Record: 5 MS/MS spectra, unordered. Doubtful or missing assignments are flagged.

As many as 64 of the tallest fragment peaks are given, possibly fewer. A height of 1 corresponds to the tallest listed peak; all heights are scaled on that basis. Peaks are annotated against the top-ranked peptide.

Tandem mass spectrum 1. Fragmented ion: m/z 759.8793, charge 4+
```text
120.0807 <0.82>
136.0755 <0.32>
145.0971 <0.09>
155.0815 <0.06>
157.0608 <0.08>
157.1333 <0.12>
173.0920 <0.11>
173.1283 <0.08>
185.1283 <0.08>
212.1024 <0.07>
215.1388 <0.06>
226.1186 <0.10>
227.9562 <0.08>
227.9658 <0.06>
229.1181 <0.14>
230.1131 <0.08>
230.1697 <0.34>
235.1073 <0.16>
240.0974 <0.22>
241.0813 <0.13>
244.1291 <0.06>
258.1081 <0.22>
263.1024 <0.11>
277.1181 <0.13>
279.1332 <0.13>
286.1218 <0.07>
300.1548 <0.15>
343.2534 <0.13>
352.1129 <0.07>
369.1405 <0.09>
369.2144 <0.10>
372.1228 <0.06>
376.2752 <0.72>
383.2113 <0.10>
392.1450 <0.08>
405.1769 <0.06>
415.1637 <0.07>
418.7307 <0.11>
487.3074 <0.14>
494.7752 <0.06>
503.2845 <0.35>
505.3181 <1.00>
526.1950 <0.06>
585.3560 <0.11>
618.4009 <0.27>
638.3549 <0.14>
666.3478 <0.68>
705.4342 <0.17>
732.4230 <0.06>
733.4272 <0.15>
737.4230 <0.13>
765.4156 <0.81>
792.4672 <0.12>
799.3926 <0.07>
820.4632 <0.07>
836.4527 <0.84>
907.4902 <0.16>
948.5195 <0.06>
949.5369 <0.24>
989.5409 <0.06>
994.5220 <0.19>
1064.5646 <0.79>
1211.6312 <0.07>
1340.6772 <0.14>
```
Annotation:
376.2752,y1 +K(tmt)
505.3181,y2 +E
618.4009,y3 +L
705.4342,y4 +S
792.4672,y5 +S
907.4902,y6 +S(fo)
994.5220,y7 +S
343.2534,b1 +(tmt)-L
503.2845,b2 +C(cam)
666.3478,b3 +Y
765.4156,b4 +V
836.4527,b5 +A
949.5369,b6 +L
1064.5646,b7 +D
1211.6312,b8 +F
1340.6772,b9 +E
487.3074,y2-H2O
638.3549,a3
737.4230,a4
145.0971,int(AT-CO)
155.0815,int(AT-H2O)
157.1333,int(AL-CO)
173.0920,int(AT)
185.1283,int(AL)
212.1024,int(AAS-H2O)
226.1186,int(ATA-H2O)
229.1181,int(LD)
230.1131,int(AAS)
235.1073,int(DF-CO)
240.0974,int(EQ-H2O)
244.1291,int(ATA)
258.1081,int(EQ)
263.1024,int(DF)
277.1181,int(FE)
300.1548,int(ALD)
392.1450,int(DFE)
405.1769,int(FEQ)
120.0807,F immonium
136.0755,Y immonium
230.1697,whole tag
Putative peptide: (tmt)-LC(cam)YVALDFEQEMATAASS(fo)SSLEK(tmt)
Est. probability: 0.35
Could also be: (tmt)-LC(cam)YVALDFEQEMATAASSS(fo)SLEK(tmt) 0.30; (tmt)-LC(cam)YVALDFEQEMATAASSSS(fo)LEK(tmt) 0.25
The peaks do not settle the modification site.
Neutral mass: 3035.488 Da

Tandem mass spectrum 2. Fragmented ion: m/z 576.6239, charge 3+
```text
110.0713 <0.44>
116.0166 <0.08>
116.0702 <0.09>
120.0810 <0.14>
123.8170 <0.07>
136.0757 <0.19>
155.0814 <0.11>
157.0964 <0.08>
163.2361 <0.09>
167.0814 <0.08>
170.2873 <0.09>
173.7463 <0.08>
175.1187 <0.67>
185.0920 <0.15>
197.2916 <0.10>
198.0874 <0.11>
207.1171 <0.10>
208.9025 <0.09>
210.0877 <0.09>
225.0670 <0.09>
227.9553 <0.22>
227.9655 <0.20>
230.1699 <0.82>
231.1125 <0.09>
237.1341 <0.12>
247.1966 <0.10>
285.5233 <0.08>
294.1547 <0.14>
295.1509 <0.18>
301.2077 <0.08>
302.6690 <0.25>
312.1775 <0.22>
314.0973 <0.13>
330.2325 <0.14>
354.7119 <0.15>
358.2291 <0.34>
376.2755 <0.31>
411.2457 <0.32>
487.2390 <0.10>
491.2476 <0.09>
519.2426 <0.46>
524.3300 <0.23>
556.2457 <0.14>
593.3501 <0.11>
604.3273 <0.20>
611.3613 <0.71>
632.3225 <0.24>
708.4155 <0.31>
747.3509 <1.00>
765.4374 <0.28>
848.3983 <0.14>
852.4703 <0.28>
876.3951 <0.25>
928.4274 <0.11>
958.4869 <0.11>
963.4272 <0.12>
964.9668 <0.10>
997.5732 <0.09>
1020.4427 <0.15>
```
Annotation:
175.1187,y1 +R
312.1775,y2 +H
411.2457,y3 +V
524.3300,y4 +I
611.3613,y5 +S
708.4155,y6 +P
354.7119,y6++
765.4374,y7 +G
852.4703,y8 +S
358.2291,b1 +(tmt)-Q
632.3225,b3 +E(-h2o)Y
747.3509,b4 +D
876.3951,b5 +E
963.4272,b6 +S
1020.4427,b7 +G
295.1509,y2-NH3
593.3501,y5-H2O
330.2325,a1
604.3273,a3
848.3983,a5
155.0814,int(GP)
157.0964,int(PS-CO)
167.0814,int(PS-H2O)
185.0920,int(PS)
237.1341,int(VH)
110.0713,H immonium
136.0757,Y immonium
230.1699,whole tag
Putative peptide: (tmt)-QE(-h2o)YDESGPSIVHR
Est. probability: 0.80
Could also be: (tmt)-QEYD(-h2o)ESGPSIVHR 0.10
The peaks do not settle the modification site.
Neutral mass: 1726.850 Da

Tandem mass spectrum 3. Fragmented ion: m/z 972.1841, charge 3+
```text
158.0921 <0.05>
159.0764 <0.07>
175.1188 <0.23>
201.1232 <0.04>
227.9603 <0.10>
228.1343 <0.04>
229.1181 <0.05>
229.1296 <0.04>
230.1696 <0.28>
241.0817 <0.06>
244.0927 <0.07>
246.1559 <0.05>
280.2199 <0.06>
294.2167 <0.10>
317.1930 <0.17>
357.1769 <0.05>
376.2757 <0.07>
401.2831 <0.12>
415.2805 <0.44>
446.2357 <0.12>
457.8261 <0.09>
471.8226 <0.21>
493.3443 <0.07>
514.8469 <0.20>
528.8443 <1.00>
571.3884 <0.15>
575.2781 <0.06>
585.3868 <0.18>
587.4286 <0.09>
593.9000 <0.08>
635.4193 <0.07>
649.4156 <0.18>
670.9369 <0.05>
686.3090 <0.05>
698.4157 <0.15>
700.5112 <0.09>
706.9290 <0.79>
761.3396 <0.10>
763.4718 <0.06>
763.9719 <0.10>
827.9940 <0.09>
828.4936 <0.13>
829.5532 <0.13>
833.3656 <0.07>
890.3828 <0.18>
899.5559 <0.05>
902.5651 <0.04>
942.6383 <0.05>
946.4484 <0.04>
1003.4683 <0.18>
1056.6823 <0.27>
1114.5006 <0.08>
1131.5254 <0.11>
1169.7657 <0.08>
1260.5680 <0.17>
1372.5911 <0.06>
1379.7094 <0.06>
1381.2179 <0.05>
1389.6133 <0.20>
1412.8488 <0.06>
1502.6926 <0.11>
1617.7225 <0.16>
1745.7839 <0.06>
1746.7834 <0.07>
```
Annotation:
175.1188,y1 +R
246.1559,y2 +A
317.1930,y3 +A
446.2357,y4 +E
575.2781,y5 +E
761.3396,y6 +E(cam)
890.3828,y7 +E
1003.4683,y8 +L
1131.5254,y9 +Q
1260.5680,y10 +E
1389.6133,y11 +E
1502.6926,y12 +L
1617.7225,y13 +D
1745.7839,y14 +Q
587.4286,b1 +(tmt)-K(tmt)
294.2167,b1++
700.5112,b2 +L
829.5532,b3 +E
415.2805,b3++
942.6383,b4 +L
471.8226,b4++
1056.6823,b5 +N
528.8443,b5++
1169.7657,b6 +I
585.3868,b6++
649.4156,b7++ +Q
1412.8488,b8 +D
706.9290,b8++
763.4718,b9++ +L
827.9940,b10++ +E
158.0921,y1-NH3
229.1296,y2-NH3
1114.5006,y9-NH3
1372.5911,y11-NH3
686.3090,y11-H2O++
698.4157,b8-NH3++
201.1232,int(DL-CO)
228.1343,int(LN)
229.1181,int(DL)
244.0927,int(QD)
357.1769,int(ELN)
230.1696,whole tag
763.9719,b9++ M+1
828.4936,b10++ M+1
1746.7834,y14 M+1
Putative peptide: (tmt)-K(tmt)LELNIQDLEEQLEE(cam)EEAAR
Est. probability: 0.55
Could also be: (tmt)-K(tmt)LELNIQDLEEQLE(cam)EEEAAR 0.15
The peaks do not settle the modification site.
Neutral mass: 2913.530 Da

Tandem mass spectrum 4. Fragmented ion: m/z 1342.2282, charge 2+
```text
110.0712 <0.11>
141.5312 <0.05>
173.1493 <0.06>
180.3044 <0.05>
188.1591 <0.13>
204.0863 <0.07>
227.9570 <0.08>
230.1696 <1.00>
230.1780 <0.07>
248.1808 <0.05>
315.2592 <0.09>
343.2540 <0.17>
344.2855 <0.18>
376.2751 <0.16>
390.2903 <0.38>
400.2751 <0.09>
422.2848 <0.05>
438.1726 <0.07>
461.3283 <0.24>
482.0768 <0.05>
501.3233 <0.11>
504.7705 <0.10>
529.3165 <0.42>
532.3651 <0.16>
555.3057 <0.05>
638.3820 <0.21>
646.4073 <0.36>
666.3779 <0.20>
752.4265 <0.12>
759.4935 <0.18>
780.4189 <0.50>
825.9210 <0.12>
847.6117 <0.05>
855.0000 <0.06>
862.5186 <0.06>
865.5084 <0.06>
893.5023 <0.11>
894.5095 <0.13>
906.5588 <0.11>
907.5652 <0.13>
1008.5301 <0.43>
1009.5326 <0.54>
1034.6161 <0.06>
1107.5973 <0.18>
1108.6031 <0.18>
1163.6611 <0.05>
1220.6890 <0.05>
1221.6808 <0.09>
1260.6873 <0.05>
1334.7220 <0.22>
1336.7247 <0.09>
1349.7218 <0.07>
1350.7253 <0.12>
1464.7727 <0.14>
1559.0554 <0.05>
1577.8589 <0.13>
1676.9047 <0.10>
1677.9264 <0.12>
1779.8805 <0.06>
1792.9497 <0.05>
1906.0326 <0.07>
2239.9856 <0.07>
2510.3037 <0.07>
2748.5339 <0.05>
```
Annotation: none made
Putative peptide: unknown
Neutral mass: 2682.442 Da

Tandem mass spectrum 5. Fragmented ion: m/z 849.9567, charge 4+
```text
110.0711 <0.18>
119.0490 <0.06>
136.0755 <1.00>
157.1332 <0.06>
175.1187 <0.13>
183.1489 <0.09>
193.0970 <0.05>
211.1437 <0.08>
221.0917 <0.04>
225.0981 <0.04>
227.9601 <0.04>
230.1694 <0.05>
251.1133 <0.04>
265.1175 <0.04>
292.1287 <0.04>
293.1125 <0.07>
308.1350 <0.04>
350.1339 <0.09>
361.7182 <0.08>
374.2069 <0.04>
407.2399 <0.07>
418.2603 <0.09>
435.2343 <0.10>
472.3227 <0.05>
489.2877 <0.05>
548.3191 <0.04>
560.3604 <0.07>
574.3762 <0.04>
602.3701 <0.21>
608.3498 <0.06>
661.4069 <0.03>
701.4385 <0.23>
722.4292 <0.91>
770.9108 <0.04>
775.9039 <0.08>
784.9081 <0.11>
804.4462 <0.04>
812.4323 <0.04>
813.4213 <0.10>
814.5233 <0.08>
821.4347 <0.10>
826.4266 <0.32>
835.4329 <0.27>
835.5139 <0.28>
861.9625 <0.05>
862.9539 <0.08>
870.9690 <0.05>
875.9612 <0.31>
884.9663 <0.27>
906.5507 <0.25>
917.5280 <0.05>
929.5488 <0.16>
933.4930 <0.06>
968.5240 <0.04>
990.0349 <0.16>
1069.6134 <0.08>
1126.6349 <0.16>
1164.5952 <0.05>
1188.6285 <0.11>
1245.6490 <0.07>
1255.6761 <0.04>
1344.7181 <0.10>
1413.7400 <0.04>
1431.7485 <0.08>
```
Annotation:
175.1187,y1 +R
472.3227,y4 +AIL
722.4292,y6 +P(ox)H
361.7182,y6++
835.5139,y7 +L
418.2603,y7++
906.5507,y8 +A
1069.6134,y9 +Y
1126.6349,y10 +G
1255.6761,y11 +E
489.2877,b3 +(tmt)-TTG
602.3701,b4 +I
701.4385,b5 +V
814.5233,b6 +L
929.5488,b7 +D
1188.6285,b10 +SGD
1245.6490,b11 +G
1344.7181,b12 +V
1431.7485,b13 +S
784.9081,b14++ +H
835.4329,b15++ +T
884.9663,b16++ +V
933.4930,b17++ +P
990.0349,b18++ +I
1164.5952,b21++ +YEG
1413.7400,b13-H2O
775.9039,b14-H2O++
826.4266,b15-H2O++
875.9612,b16-H2O++
574.3762,a4
183.1489,int(PI-CO)
193.0970,int(GY-CO)
211.1437,int(PI)
221.0917,int(GY)
225.0981,int(SH)
251.1133,int(P(ox)H)
265.1175,int(YE-CO)
292.1287,int(GYA)
293.1125,int(YE)
350.1339,int(YEG)
374.2069,int(PIY)
435.2343,int(HTVP)
548.3191,int(P(ox)HAIL)
110.0711,H immonium
136.0755,Y immonium
230.1694,whole tag
Putative peptide: (tmt)-TTGIVLDSGDGVSHTVPIYEGYALP(ox)HAILR
Est. probability: 0.40
Could also be: (tmt)-TTGIVLDSGDGVSHTVPIYEGYALPH(ox)AILR 0.35
The peaks do not settle the modification site.
Neutral mass: 3395.798 Da

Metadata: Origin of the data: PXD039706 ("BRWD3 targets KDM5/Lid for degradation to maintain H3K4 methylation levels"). Sample from Drosophila melanogaster. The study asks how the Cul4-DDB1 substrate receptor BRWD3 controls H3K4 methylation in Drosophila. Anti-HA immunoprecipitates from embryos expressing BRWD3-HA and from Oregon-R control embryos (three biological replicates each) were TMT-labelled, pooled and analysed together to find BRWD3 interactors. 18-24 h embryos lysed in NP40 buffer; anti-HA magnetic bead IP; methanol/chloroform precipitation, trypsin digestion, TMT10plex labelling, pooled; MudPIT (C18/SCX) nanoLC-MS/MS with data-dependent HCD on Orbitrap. Sample details: material: embryos; time: 18-24 h after egg laying; extract: anti-HA immunoprecipitation; mixed conditions: BRWD3-HA IP and Oregon-R control IP, 3 replicates each. For digestion, trypsin was used. Fragmentation: HCD; instrument: Orbitrap Fusion.